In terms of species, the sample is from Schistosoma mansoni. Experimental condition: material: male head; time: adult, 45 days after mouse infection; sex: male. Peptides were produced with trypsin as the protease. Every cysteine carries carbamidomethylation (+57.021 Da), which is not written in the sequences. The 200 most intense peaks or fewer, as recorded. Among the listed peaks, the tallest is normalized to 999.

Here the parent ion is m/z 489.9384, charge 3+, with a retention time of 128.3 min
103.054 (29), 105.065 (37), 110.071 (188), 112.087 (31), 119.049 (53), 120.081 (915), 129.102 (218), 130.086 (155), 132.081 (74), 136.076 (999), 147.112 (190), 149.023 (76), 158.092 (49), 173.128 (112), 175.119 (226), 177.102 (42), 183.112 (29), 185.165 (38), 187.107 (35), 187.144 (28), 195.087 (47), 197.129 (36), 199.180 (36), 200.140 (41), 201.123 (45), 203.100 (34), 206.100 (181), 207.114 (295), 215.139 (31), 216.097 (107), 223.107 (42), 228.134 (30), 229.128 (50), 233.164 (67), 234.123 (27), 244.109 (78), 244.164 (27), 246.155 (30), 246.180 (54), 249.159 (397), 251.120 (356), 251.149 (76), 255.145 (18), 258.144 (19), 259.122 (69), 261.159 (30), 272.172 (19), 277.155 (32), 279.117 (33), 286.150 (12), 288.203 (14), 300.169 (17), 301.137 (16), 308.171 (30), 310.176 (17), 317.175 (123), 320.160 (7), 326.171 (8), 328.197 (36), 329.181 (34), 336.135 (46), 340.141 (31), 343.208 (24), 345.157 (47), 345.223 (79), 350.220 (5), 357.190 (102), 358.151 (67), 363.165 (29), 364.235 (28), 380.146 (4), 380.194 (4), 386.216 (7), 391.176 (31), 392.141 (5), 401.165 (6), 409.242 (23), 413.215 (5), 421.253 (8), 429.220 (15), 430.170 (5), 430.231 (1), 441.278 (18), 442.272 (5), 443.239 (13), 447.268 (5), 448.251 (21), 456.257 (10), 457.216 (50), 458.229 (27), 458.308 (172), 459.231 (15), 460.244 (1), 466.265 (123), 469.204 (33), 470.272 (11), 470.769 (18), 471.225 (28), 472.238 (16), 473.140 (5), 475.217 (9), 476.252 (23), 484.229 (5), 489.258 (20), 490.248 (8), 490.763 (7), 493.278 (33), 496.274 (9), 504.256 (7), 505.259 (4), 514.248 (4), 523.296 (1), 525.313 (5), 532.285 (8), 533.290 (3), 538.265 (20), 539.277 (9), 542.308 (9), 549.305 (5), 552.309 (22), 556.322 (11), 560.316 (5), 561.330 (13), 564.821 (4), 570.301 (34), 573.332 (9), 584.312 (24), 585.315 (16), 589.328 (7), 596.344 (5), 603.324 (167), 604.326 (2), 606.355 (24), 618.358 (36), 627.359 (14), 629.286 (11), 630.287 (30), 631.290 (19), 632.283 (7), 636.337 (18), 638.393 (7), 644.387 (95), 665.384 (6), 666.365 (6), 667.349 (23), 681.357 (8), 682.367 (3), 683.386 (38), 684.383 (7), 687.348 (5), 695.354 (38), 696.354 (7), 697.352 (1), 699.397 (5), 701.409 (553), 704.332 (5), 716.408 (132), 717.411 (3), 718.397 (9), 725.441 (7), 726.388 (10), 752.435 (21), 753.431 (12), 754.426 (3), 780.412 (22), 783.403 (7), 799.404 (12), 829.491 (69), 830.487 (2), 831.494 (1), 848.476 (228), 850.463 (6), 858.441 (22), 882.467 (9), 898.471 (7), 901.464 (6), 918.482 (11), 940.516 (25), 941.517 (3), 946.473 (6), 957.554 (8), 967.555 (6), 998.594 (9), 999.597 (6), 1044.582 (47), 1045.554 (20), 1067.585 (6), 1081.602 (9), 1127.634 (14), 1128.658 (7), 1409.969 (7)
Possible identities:
1. YIFSQILHGYVK | very high, 99%
Elemental formula: C72H106N16O17 | Calculated monoisotopic mass: 1466.7922 Da | Precursor mass error: +0.8 ppm | Explained intensity: 43% | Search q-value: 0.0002 | Measured neutral mass: 1466.793 Da
Labelled peaks:
- y1 +K, 147.112
- y2 +V, 246.180
- y3 +Y, 409.242
- y4 +G, 466.265
- y5 +H, 603.324
- y6 +L, 716.408
- y7 +I, 829.491
- y8 +Q, 957.554
- y9 +S, 1044.582
- b2 +YI, 277.155
- y1-H2O, 129.102
- y1-NH3, 130.086
- y4-H2O, 448.251
- y8-NH3, 940.516
- y8-NH3++, 470.769
- a2, 249.159
- int(LHG), 308.171
- int(GYV), 320.160
- int(SQI), 329.181
- int(FSQ-H2O), 345.157
- int(HGY), 358.151
- int(FSQ), 363.165
- int(ILH), 364.235
- int(ILHG), 421.253
- int(HGYV), 457.216
- int(IFSQ), 476.252
- imm(H), 110.071
- imm(F), 120.081
- imm(Y), 136.076
- y5 13C, 604.326
- y6 13C, 717.411
- y8-NH3 13C, 941.517
Likely also present: MFGWLVAR (2+, m/z 490.26): y1 175.119, y2 246.155, b2 279.117, b3 336.135, y3 345.223, y4 458.308, y5 644.387, y6 701.409, y7 848.476